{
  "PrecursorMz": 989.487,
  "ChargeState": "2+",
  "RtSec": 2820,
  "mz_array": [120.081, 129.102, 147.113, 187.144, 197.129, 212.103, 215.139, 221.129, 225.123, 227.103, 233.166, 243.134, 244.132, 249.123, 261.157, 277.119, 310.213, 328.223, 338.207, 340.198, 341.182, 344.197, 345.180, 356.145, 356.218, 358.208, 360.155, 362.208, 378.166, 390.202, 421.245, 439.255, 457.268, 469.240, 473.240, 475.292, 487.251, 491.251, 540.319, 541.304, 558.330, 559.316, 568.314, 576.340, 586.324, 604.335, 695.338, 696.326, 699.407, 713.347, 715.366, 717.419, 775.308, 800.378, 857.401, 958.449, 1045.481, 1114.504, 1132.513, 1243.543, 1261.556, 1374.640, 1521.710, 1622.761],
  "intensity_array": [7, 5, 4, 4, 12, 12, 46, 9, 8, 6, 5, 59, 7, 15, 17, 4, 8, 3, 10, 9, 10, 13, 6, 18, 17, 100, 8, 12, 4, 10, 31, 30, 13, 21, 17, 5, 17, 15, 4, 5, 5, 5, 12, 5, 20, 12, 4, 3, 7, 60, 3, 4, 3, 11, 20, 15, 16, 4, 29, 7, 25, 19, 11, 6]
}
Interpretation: ELLTFLESSTGSPEEPNK
P(correct): 99%
Mods: none; Explained intensity: 85%; Backbone bonds with an ion: 15 of 17; Residues whose order the peaks leave open: E1-L2, P13-E14
Matched peaks: 120.081 (Imm-F), 129.102 (y1-H2O), 147.113 (y1), 212.103 (int PN), 215.139 (a2), 221.129 (int TF-CO), 225.123 (b2-H2O), 227.103 (int PE), 243.134 (b2), 244.132 (y2-NH3), 249.123 (int TF), 261.157 (y2), 328.223 (a3), 338.207 (b3-H2O), 340.198 (y3-H2O), 341.182 (y3-NH3), 344.197 (int LTF-H2O), 356.145 (int PEE), 356.218 (b3), 358.208 (y3), 362.208 (int LTF), 390.202 (int FLE), 439.255 (b4-H2O), 457.268 (b4), 469.240 (y4-H2O), 475.292 (int LLTF), 487.251 (y4), 491.251 (int TFLE), 576.340 (a5), 586.324 (b5-H2O), 604.335 (b5), 695.338 (y6-H2O), 696.326 (y6-NH3), 699.407 (b6-H2O), 713.347 (y6), 717.419 (b6), 800.378 (y7), 857.401 (y8), 958.449 (y9), 1045.481 (y10), 1114.504 (y11-H2O), 1132.513 (y11), 1243.543 (y12-H2O), 1261.556 (y12), 1374.640 (y13), 1521.710 (y14), 1622.761 (y15)

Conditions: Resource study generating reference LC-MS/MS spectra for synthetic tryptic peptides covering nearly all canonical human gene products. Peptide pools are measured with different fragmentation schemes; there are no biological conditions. Conditions of this sample: run type: standard. Precursor fragmentation: HCD. No biological sample was used; the peptides were synthesised.